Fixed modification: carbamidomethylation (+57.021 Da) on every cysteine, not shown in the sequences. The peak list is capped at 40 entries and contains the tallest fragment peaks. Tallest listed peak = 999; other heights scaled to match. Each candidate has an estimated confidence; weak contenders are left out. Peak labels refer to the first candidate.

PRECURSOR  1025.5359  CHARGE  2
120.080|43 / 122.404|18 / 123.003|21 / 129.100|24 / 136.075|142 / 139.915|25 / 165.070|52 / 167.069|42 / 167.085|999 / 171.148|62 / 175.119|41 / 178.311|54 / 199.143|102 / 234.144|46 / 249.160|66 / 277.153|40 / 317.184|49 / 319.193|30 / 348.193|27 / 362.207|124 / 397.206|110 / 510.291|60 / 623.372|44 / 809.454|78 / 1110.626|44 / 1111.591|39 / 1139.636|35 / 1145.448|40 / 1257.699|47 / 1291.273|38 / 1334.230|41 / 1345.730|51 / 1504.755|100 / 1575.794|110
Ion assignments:
| m/z | ion |
|---|---|
| 234.144 | y2+ |
| 397.206 | y3+ |
| 510.291 | y4+ |
| 623.372 | y5+ |
| 809.454 | y6+ |
| 1110.626 | y9+ |
| 1257.699 | y10+ |
| 1504.755 | y12+ |
| 1575.794 | y13+ |
| 199.143 | b2+ |
| 362.207 | b3+ |
| 129.100 | y1-H2O+ |
| 171.148 | a2+ |
| 348.193 | internal YIA |
| 120.080 | immonium F |
| 136.075 | immonium Y |
ID: VVYIACSFTTVWLIYSK - 0.99
Modifications: only the fixed ones
Theoretical neutral mass: 2049.0645 Da
Error: -3.5 ppm
Matched intensity: 41%
Source protein: ER lumen protein-retaining receptor 1 (KDELR1, P24390)
Species: Homo sapiens
Measured neutral mass: 2049.057 Da
Order not shown by the fragments: C6-S7, T9-V11, S16-K17

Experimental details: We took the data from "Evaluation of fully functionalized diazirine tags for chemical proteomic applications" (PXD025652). Derived from Homo sapiens. The proteins were cleaved with trypsin. Acquisition: HCD on Orbitrap Fusion Lumos.